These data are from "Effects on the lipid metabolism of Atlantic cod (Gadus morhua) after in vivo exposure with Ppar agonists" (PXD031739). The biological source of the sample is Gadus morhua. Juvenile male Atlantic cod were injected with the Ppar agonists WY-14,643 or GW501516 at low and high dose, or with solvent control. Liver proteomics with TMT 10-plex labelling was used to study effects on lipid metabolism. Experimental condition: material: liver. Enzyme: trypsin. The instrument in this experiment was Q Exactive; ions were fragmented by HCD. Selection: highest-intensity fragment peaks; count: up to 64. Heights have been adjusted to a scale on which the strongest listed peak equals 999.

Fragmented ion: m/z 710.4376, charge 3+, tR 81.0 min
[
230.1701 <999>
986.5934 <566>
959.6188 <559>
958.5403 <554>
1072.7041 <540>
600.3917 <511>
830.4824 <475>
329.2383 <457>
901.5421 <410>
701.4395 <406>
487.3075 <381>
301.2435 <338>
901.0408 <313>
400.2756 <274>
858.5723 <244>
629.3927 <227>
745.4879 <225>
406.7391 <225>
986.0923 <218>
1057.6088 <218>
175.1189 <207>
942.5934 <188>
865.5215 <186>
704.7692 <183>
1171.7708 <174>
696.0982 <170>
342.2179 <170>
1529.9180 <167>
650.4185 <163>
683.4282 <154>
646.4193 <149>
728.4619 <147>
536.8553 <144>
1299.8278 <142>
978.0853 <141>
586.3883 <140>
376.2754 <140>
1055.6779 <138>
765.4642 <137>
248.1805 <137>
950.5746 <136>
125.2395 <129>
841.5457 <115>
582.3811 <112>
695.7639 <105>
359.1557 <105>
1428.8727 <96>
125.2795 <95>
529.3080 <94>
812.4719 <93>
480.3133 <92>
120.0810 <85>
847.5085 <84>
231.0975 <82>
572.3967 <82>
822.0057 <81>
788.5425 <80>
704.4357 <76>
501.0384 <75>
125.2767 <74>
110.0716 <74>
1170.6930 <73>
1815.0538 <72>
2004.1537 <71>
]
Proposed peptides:
- (+229.16)-VASITEQVLTLVNK(+229.16)R (very high)
Calculated mass: 2128.2985 Da
Mass error: -3.5 ppm
Matched intensity: 78%
Explained peaks:
175.12  y1
230.17  intact tag
231.10  int(TE)
301.24  a1
329.24  b1
359.16  int(TEQ)
400.28  b2
480.31  y6²⁺
487.31  b3
536.86  y7²⁺
572.40  a4
582.38  b4-H2O
586.39  y8²⁺
600.39  b4
629.39  y3-NH3
646.42  y3
650.42  y9²⁺
683.43  b5-H2O
701.44  b5
704.44  precursor-H2O³⁺
704.77  precursor-NH3³⁺
728.46  y4-NH3
745.49  y4
765.46  y11²⁺
812.47  b6-H2O
822.01  y12²⁺
830.48  b6
841.55  y5-NH3
858.57  y5
865.52  y13²⁺
901.04  y14²⁺
901.54  y14²⁺ isotope
942.59  y6-NH3
958.54  b7
959.62  y6
1055.68  y7-NH3
1057.61  b8
1072.70  y7
1170.69  b9
1171.77  y8
1299.83  y9
1428.87  y10
1529.92  y11